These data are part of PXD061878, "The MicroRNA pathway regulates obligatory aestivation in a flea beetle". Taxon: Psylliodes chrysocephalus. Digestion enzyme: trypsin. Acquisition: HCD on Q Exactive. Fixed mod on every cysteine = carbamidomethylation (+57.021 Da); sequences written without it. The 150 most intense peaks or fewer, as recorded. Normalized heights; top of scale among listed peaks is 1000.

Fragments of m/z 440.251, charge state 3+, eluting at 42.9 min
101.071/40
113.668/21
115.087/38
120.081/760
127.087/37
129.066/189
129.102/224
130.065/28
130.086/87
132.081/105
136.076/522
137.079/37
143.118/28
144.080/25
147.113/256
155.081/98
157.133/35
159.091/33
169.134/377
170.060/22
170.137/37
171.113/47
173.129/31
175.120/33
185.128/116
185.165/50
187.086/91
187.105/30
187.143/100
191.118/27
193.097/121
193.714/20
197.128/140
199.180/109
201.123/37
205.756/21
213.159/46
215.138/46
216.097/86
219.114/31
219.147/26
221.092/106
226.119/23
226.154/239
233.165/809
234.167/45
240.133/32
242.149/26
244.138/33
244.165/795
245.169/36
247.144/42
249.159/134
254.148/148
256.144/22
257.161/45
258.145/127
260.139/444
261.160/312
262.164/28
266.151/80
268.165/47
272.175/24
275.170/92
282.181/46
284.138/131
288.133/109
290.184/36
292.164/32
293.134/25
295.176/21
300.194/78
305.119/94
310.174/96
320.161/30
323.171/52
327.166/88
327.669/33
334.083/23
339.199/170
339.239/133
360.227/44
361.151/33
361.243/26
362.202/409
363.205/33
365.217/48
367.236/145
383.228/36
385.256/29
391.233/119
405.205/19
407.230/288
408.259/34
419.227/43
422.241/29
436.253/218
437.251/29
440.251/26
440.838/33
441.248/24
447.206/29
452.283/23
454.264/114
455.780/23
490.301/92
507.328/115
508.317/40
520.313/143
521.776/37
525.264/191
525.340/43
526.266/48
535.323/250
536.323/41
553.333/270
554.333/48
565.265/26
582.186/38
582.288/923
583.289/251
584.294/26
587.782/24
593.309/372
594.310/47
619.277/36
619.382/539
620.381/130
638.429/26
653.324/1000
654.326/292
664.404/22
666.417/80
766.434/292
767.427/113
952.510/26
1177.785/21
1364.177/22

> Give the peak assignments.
[(147.113, "y1 +K"), (275.170, "y2 +Q"), (362.202, "y3 +S"), (525.264, "y4 +Y"), (582.288, "y5 +G"), (653.324, "y6 +A"), (327.166, "y6++"), (952.510, "y9 +SVI"), (171.113, "b2 +LG"), (268.165, "b3 +P"), (367.236, "b4 +V"), (454.264, "b5 +S"), (553.333, "b6 +V"), (666.417, "b7 +I"), (129.102, "y1-H2O"), (130.086, "y1-NH3"), (257.161, "y2-H2O"), (258.145, "y2-NH3"), (565.265, "y5-NH3"), (436.253, "b5-H2O"), (535.323, "b6-H2O"), (143.118, "a2"), (339.239, "a4"), (525.340, "a6"), (440.251, "p+++"), (242.149, "IAG internal"), (254.148, "GPV internal"), (282.181, "SVI-H2O internal"), (300.194, "SVI internal"), (383.228, "PVSV internal"), (101.071, "Q immonium"), (136.076, "Y immonium"), (137.079, "Y immonium isotope"), (327.669, "y6++ isotope"), (363.205, "y3 isotope"), (526.266, "y4 isotope"), (536.323, "b6-H2O isotope"), (554.333, "b6 isotope"), (583.289, "y5 isotope"), (584.294, "y5 2nd isotope"), (654.326, "y6 isotope")]

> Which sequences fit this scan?
LGPVSVIAGYSQK
Conf.: 99%
Close rivals: -